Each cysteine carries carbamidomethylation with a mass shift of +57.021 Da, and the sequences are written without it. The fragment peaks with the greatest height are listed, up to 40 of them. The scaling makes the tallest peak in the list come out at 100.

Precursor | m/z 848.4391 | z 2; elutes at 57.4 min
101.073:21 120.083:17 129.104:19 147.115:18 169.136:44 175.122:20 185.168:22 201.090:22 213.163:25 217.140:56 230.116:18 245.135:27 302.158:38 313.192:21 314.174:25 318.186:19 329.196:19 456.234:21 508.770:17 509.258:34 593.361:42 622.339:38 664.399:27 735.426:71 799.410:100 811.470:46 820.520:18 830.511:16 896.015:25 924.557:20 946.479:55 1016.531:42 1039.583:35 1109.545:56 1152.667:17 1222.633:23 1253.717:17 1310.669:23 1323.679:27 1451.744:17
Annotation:
| m/z | ion |
|---|---|
| 147.115 | y1 |
| 799.410 | y7 |
| 946.479 | y8 |
| 1109.545 | y9 |
| 1222.633 | y10 |
| 1323.679 | y11 |
| 1451.744 | y13 |
| 245.135 | b2 |
| 302.158 | b3 |
| 129.104 | y1-H2O |
| 456.234 | b5-H2O |
| 217.140 | a2 |
| 230.116 | internal-GAT |
| 120.083 | imm. F |
Peptide candidates:
1. LMGATLYFPGYATYK (near certain)
Modified residues: none
Mass error: +15.2 ppm
Explained intensity: 40%
Precursor neutral mass: 1694.864 Da
Order not shown by the fragments: L1-M2, P9-Y14

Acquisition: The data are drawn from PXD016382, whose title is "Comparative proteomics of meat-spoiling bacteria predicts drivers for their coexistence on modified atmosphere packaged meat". Experimental condition: material: bacterial cells; medium: meat simulation medium; time: exponential growth phase. Peptides were generated by digestion with trypsin. Tandem mass spectra were obtained on Q Exactive HF-X by means of HCD fragmentation.